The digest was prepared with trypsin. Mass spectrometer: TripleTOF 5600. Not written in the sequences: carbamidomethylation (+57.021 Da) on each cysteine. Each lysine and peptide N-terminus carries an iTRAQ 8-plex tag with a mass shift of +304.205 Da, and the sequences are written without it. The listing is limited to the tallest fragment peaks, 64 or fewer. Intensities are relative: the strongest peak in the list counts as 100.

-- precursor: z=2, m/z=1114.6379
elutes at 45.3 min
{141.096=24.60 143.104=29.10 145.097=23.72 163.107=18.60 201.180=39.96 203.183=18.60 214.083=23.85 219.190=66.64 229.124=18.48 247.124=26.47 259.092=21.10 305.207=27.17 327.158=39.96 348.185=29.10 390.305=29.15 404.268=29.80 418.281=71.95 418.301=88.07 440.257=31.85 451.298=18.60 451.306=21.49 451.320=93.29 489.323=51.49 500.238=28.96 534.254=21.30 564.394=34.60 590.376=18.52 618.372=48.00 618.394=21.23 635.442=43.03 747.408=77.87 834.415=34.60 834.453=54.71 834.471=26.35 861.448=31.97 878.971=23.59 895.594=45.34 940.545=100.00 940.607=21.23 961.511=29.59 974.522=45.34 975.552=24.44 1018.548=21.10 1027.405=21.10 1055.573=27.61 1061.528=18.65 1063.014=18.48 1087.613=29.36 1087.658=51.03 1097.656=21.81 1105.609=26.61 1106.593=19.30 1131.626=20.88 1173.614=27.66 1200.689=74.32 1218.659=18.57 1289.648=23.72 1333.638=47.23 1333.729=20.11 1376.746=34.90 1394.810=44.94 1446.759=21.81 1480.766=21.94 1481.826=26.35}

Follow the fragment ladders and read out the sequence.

The precursor at m/z 1114.6379 with charge 2+ has a neutral mass of 2227.261 Da.

y series, C-terminal residue first, counted from water plus a proton (19.018):
y1 451.320: +432.302 = K(+304.21)
y2 564.394: +113.074 = L/I
y3 635.442: +71.048 = A
y5 895.594: +260.152 = a mass that would fit F + L/I
y7 1097.656: +202.062 = a mass that would fit A + M, or D + S
y(n) 1394.810: +297.154 = a stretch of undetermined residues
y(n) 1481.826: +87.016 = S
The gap from the last y ion to the whole peptide (MH+) is 746.44, which corresponds to a stretch of undetermined residues

b series, read from the N-terminus, beginning at a proton (1.007):
b1 418.301: +417.294 = L/I with the terminal +304.21
b3 618.372: +200.071 = a mass that would fit A + E
b4 747.408: +129.036 = E
b5 834.453: +87.045 = S
b7 1018.548: +184.095 = a mass that would fit P + S
b8 1131.626: +113.078 = L/I
b9 1218.659: +87.033 = S
b11 1480.766: +262.107 = a mass that would fit D + F

From b 1218.659, y 895.594 and the neutral mass: 115.02 = D
From b 1480.766, y 895.594 and the neutral mass: 147.08 = F
From b 1480.766, y 635.442 and the neutral mass: 113.07 = L/I

Sequence with mass gaps: L<gap 200.071>ES<gap 184.095>LSDFLALK. I and L are not distinguished.

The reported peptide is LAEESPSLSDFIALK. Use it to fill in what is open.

200.071 = AE (calculated 200.080)
184.095 = PS (calculated 184.085)
The whole peptide comes to 2227.256 Da, against 2227.261 measured.

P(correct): 99%
Assigned peaks: 390.31 a1; 418.30 b1; 451.32 y1; 500.24 PSLSD internal; 564.39 y2; 590.38 a3; 618.37 b3; 635.44 y3; 747.41 b4; 834.45 b5; 895.59 y5; 1018.55 b7; 1097.66 y7; 1105.61 parent-H2O^2; 1131.63 b8; 1218.66 b9; 1394.81 y10; 1480.77 b11; 1481.83 y11